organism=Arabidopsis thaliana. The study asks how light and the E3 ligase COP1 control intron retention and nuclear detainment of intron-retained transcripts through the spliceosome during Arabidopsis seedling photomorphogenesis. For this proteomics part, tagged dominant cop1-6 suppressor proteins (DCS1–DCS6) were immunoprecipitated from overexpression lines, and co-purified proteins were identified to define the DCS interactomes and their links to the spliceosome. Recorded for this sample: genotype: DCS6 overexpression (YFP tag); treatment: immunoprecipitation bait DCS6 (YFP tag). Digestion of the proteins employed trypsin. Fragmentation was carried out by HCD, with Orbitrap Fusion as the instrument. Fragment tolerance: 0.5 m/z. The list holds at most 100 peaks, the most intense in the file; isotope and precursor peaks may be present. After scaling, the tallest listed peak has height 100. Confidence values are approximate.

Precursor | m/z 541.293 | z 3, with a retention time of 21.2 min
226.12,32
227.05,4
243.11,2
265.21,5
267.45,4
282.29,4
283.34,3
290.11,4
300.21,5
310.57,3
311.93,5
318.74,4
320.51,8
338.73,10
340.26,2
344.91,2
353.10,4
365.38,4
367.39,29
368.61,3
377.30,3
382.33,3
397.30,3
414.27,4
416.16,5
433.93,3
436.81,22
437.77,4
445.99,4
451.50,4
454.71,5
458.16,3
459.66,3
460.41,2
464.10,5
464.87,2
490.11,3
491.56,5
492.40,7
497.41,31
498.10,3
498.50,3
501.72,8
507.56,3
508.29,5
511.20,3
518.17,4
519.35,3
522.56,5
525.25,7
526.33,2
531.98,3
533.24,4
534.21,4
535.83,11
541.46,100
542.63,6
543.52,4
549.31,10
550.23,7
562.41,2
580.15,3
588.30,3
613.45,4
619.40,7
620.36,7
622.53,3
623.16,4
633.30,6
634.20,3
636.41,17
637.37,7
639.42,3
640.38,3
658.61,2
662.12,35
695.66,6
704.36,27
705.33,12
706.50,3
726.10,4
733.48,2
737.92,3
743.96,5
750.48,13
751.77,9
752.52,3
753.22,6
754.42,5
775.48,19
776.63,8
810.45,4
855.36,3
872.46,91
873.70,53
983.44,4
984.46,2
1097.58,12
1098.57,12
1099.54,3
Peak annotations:
633.30 y5
704.36 y6 +A
775.48 y7 +A
872.46 y8 +P
436.81 y8^2
1097.58 y10 +PQ
549.31 y10^2
662.12 y12^2 +PK
300.21 b4
397.30 b5 +P
525.25 b6 +K
750.48 b8 +PQ
751.77 b15^2
501.72 b15^3
508.29 b6-NH3
497.41 y14-H2O^3 or a6
526.33 b6 isotope
634.20 y5 isotope
705.33 y6 isotope
776.63 y7 isotope
Candidates, best first:
  GGGKPKPQPAADREIT (0.99)
Mods: none
Chemical formula: C69H116N22O23
Matched intensity: 38%
Neutral mass: 1620.857 Da
Order not shown by the fragments: G1-K4, P7-Q8, D12-I15